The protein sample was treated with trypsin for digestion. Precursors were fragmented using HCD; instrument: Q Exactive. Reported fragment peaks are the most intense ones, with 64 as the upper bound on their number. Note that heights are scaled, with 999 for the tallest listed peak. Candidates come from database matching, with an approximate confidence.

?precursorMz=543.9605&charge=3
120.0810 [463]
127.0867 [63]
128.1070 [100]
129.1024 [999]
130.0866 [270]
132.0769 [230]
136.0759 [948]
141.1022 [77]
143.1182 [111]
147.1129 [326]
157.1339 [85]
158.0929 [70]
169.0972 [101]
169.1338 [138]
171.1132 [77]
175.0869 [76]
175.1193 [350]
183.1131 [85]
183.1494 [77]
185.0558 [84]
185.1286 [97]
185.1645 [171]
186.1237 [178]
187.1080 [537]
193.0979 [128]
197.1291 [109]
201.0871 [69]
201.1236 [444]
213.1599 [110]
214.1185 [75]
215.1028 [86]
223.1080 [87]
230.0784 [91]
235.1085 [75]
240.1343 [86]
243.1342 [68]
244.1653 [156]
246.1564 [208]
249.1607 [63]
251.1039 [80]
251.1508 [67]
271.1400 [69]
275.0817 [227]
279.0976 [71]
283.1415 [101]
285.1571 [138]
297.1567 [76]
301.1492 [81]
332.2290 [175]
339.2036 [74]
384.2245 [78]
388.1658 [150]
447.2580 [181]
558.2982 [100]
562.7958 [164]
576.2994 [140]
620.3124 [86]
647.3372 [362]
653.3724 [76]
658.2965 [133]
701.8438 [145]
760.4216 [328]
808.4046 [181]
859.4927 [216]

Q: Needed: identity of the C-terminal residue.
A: Lysine (K)

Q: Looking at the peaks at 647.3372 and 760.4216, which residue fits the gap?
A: The gap equals 113.0844 and corresponds to leucine or isoleucine (L/I), which has a residue mass of 113.0841.

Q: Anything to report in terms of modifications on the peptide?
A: Yes, the peptide bears carbamidomethylation on C2.

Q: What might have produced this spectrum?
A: NC[+57.0215]IVNGLVLAEDGKK
Probability correct: 99%

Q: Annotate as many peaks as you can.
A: y(1)-H2O (129.1024); y(1)-NH3 (130.0866); y(1) (147.1129); VNG internal (271.1400); b(2) (275.0817); NGL internal (285.1571); DGK internal (301.1492); y(3) (332.2290); IVNG internal (384.2245); b(3) (388.1658); y(4) (447.2580); y(5) (576.2994); y(6) (647.3372); b(6) (658.2965); y(7) (760.4216); y(8) (859.4927)

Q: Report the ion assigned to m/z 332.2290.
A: m/z 332.2290 is identified as y(3), representing the last 3 residues (GKK), charge 1+.